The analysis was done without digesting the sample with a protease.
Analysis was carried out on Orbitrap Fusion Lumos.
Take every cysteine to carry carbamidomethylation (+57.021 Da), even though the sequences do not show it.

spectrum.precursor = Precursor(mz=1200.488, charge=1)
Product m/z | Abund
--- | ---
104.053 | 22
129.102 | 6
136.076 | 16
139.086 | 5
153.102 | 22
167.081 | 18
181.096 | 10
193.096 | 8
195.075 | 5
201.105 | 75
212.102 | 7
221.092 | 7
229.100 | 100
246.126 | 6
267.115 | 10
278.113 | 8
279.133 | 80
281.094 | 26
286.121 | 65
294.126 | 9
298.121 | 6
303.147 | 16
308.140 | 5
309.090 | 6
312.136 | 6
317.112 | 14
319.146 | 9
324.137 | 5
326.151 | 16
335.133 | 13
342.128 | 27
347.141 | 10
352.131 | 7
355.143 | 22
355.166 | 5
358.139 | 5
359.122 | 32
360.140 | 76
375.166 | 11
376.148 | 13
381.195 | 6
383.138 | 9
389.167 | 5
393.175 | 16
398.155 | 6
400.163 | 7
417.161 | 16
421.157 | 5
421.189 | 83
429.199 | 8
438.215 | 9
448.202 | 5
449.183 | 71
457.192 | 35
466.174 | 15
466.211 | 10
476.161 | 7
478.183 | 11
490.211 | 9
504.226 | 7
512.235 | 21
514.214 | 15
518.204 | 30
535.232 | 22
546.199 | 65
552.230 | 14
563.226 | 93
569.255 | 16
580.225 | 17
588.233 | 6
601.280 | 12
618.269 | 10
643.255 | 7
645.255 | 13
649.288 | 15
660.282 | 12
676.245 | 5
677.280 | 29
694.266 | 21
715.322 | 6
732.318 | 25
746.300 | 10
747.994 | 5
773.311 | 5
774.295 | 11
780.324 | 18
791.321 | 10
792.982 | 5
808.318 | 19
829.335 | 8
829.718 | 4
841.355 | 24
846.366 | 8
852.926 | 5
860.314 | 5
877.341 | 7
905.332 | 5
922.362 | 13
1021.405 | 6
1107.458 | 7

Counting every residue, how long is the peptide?
The peptide is 10 residues long.

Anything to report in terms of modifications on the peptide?
No, none.

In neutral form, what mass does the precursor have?
The expression (m/z − 1.00728) × 1 evaluates to 1199.481 Da.

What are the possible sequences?
1. MPMPMGYNPY (almost certain, 99%)

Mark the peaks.
ion	m/z
y_2	279.133
y_3	393.175
y_7	841.355
b_2	229.100
b_3	360.140
b_4	457.192
b_5	588.233
b_6	645.255
b_7	808.318
b_8	922.362
y_3-H2O	375.166
b_8-NH3	905.332
a_2	201.105
a_4	429.199
a_7	780.324
internal-PMG	286.121
internal-PMP	326.151
internal-GYN	335.133
internal-MGY	352.131
internal-MPMG	417.161
internal-PMGY	449.183
internal-MGYN	466.174
internal-PMPMG	514.214
internal-PMGYN	563.226
internal-PMGYNP	660.282
internal-PMPMGY	677.280
imm. M	104.053
imm. Y	136.076